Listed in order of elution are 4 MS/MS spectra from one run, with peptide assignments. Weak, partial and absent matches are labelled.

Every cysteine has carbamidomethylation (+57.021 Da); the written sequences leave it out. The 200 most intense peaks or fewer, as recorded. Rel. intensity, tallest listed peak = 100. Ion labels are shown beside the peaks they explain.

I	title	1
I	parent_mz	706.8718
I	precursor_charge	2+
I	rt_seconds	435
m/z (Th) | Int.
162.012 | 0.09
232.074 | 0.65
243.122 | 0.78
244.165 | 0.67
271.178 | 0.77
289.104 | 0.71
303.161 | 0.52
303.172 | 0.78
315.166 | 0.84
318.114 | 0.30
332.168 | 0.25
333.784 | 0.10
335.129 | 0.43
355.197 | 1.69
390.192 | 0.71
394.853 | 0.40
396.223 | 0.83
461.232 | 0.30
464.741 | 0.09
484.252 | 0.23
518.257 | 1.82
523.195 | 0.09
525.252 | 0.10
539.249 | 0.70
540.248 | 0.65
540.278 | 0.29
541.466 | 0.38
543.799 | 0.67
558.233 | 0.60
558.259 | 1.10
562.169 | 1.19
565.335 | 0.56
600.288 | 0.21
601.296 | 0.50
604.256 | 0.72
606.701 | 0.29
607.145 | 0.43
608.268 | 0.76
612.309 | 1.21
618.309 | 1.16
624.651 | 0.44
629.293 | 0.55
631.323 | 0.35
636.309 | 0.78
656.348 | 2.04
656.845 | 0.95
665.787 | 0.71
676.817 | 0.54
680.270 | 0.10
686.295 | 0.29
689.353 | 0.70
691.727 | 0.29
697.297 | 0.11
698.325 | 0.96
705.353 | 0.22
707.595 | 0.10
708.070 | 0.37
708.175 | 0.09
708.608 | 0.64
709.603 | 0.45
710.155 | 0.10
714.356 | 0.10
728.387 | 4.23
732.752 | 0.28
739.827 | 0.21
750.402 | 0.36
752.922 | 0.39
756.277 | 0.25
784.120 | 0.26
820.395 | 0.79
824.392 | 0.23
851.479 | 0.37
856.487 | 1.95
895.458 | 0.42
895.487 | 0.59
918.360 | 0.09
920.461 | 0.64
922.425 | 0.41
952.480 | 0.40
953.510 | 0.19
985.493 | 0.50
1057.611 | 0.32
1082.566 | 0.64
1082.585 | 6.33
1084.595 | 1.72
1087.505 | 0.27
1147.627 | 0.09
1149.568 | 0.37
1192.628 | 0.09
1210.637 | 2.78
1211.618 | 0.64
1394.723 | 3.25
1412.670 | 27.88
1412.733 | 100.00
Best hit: no confident match

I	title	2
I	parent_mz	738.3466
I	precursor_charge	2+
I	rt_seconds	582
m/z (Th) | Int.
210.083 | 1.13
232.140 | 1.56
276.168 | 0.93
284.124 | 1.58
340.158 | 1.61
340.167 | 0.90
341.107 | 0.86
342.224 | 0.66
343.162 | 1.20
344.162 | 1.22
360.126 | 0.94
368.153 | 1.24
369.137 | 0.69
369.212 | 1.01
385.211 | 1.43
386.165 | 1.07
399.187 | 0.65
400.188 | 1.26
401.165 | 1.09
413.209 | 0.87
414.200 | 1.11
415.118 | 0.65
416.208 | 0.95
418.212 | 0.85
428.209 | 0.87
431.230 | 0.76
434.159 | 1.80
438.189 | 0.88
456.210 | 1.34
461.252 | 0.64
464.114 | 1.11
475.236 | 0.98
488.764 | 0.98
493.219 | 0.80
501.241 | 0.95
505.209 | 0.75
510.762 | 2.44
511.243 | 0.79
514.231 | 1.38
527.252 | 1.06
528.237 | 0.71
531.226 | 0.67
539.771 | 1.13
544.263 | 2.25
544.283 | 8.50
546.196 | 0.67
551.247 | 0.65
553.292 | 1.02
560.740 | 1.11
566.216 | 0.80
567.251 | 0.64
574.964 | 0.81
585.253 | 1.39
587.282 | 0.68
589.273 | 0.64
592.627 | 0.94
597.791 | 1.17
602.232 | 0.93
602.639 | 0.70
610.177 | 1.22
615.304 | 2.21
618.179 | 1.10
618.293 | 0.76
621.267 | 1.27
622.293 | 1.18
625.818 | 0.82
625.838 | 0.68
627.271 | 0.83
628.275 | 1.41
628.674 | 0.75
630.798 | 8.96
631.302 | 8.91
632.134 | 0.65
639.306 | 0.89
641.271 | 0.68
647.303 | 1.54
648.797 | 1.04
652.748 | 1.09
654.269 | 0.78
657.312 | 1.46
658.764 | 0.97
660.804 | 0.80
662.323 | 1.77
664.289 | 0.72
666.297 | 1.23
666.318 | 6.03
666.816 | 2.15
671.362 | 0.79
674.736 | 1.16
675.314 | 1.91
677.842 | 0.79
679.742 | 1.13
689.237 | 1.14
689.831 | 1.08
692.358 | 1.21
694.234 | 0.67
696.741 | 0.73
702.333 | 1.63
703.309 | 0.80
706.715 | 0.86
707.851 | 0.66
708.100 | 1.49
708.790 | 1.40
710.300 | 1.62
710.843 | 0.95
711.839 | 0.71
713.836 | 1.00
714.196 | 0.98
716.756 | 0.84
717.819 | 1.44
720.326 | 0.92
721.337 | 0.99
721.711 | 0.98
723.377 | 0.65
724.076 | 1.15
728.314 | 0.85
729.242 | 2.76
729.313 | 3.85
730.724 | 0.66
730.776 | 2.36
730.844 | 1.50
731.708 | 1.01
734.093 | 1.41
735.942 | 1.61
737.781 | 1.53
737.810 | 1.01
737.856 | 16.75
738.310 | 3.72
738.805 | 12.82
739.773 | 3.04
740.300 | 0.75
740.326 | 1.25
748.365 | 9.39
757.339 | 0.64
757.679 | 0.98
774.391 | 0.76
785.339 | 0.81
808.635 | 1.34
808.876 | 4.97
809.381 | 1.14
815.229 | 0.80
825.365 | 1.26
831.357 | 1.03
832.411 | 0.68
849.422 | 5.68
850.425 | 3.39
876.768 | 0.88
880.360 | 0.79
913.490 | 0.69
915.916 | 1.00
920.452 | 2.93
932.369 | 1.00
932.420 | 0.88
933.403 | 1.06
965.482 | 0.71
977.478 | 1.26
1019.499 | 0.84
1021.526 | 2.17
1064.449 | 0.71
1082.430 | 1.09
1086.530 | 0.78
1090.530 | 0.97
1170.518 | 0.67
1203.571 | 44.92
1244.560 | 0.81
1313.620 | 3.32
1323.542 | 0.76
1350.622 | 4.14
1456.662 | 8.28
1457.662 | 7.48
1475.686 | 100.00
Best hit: no reliable match

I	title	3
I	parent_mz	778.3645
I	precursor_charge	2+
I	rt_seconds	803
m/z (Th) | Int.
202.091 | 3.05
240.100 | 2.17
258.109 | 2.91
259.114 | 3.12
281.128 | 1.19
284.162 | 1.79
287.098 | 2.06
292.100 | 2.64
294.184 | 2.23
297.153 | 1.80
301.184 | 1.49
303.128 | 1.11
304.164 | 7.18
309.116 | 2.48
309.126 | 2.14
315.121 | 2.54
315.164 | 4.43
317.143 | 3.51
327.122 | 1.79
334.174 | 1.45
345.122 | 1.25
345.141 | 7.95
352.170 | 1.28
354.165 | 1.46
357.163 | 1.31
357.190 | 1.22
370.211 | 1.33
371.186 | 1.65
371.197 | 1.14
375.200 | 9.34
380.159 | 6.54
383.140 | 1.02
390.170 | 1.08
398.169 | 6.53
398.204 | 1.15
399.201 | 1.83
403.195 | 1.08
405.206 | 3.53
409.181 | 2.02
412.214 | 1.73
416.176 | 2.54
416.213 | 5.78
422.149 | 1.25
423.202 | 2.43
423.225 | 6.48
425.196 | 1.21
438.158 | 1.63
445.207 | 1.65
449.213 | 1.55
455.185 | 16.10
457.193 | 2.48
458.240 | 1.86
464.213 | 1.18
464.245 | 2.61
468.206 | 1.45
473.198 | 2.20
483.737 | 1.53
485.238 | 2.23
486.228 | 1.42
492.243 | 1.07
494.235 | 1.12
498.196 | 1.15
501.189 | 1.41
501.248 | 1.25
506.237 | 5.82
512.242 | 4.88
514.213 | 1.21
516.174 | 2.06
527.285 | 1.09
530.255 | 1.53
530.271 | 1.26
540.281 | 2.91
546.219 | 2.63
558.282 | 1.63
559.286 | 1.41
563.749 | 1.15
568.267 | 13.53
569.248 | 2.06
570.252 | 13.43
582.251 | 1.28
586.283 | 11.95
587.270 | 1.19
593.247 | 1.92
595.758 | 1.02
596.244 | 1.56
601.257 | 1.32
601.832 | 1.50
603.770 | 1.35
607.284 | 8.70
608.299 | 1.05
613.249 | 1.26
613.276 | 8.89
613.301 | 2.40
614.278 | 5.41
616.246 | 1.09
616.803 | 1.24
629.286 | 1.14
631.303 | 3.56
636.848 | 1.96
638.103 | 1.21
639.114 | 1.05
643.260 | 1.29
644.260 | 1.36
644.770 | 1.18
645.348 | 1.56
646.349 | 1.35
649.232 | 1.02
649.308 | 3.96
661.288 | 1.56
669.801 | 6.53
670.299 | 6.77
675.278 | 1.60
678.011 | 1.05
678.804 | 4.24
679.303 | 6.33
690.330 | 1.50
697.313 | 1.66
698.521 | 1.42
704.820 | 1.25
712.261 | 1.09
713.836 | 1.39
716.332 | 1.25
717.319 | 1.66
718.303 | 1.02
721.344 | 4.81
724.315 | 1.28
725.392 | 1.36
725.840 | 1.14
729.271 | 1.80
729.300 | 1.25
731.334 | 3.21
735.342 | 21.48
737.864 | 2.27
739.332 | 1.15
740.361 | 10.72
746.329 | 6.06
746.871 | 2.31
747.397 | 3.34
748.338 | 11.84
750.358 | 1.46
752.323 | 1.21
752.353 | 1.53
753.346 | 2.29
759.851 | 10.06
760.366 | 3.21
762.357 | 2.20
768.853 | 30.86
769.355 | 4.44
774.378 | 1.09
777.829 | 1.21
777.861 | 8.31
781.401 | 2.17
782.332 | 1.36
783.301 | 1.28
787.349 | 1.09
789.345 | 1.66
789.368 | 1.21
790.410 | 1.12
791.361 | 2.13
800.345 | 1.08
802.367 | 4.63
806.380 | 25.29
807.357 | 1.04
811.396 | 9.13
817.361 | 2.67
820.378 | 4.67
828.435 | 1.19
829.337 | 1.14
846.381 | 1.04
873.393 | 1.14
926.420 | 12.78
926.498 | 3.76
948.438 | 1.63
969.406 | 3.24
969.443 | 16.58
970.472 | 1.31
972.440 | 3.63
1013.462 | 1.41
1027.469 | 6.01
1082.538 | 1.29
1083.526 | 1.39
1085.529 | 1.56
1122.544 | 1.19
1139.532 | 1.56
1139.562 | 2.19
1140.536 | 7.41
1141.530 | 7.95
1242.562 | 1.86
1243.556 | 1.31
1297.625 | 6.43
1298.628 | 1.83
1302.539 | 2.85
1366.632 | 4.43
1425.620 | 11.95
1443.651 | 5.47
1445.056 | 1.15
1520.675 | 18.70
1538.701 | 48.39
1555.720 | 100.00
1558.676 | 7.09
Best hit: no reliable match
Some peaks fit a peptide that may have been co-isolated: EQSAGLYAQTMAER (2+, m/z 777.86): 258.11 [b_2]; 304.16 [y_2]; 345.14 [b_3]; 375.20 [y_3]; 416.18 [b_4]; 473.20 [b_5]; 506.24 [y_4]; 586.28 [b_6]; 607.28 [y_5]; 735.34 [y_6]; 806.38 [y_7]; 820.38 [b_8]; 948.44 [b_9]; 969.44 [y_8]; 1297.63 [y_12]

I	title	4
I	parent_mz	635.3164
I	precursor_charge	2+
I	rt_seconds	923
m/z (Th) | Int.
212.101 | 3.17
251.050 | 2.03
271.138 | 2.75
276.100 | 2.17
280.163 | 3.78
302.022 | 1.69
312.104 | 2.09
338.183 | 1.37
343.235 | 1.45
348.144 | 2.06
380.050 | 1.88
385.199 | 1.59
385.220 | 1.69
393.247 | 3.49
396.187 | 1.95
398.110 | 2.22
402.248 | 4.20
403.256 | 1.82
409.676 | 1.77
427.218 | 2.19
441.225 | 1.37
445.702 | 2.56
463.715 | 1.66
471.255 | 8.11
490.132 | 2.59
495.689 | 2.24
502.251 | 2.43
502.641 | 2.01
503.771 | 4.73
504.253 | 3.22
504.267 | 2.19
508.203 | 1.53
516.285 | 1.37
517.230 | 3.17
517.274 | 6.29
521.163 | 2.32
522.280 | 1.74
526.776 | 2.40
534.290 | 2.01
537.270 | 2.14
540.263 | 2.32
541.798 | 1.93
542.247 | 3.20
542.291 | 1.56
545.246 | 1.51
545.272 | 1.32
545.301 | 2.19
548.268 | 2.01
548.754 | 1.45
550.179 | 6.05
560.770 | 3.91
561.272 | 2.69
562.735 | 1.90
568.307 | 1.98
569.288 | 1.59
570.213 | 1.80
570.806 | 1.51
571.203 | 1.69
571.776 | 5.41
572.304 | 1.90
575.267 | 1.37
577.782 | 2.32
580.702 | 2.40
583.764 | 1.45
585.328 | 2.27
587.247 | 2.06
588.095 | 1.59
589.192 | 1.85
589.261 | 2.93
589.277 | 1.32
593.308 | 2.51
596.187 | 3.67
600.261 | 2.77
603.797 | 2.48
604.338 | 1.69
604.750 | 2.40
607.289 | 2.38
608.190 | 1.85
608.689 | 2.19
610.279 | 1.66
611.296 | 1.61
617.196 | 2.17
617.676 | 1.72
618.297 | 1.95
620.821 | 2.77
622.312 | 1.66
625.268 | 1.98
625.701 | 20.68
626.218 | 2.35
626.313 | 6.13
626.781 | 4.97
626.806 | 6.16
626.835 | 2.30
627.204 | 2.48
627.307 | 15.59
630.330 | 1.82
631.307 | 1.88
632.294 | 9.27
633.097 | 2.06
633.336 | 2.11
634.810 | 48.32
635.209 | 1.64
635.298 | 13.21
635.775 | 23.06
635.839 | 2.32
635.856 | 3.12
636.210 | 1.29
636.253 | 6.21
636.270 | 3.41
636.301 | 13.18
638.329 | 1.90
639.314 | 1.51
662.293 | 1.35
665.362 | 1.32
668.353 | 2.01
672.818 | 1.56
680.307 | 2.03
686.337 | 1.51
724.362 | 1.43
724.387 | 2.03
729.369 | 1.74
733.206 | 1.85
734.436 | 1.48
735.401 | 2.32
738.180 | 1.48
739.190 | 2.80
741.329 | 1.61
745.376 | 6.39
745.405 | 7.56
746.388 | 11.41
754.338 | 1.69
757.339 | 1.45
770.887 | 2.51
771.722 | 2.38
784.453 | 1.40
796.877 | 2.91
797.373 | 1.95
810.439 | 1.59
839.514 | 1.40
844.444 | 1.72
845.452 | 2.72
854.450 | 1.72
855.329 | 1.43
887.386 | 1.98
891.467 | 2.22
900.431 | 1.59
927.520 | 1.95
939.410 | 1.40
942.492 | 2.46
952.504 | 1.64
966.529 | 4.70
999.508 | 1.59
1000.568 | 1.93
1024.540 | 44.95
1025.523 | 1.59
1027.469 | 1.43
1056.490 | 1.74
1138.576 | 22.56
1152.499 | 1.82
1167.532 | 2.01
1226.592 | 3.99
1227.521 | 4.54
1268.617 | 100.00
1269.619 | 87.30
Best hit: none found

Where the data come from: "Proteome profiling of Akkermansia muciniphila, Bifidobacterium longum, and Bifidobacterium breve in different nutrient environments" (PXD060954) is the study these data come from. Sample species: Akkermansia muciniphila ATCC BAA-835. Conditions of this sample: strain: ATCC BAA-835; treatment: monoculture; medium: BHI base medium; material: cell pellet; time: 24 h. The protein sample was treated with trypsin for digestion. MS used: timsTOF Pro.